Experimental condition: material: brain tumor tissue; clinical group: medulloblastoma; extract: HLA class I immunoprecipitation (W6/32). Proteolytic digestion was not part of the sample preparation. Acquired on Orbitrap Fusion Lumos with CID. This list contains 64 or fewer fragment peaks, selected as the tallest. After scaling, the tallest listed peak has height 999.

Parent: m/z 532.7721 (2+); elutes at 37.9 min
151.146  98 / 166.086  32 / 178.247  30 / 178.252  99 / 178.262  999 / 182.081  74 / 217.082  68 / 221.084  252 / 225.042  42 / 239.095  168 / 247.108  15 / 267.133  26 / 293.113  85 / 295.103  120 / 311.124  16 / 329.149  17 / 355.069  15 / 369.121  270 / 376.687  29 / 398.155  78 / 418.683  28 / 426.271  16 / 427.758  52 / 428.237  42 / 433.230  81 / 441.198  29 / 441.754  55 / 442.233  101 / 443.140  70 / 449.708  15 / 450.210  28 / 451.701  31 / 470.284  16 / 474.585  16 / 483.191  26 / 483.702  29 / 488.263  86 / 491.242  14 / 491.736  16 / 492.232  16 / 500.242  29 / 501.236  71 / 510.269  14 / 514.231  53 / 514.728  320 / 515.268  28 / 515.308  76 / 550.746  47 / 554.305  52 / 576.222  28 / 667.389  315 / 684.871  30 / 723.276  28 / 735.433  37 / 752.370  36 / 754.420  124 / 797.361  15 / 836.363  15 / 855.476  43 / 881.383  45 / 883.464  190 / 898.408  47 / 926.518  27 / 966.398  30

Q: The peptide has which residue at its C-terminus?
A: Y, tyrosine.

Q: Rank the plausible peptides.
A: SPRNVLSEY
Confidence in the match: secure, 99%

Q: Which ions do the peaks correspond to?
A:
mz,ion
182.081,y1
293.113,y2-H2O
311.124,y2
398.155,y3
433.230,b8-H2O++
442.233,b8++
554.305,b5
667.389,b6
754.420,b7
883.464,b8

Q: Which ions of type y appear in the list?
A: y1, y2 and y3.

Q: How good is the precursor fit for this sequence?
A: That is an error of -0.2 ppm, since the calculated m/z is 532.7722.

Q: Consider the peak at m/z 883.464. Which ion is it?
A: The peak at m/z 883.464 is b8: the first 8 residues (SPRNVLSE), charge 1+.

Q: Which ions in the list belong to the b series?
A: b5, b6, b7 and b8.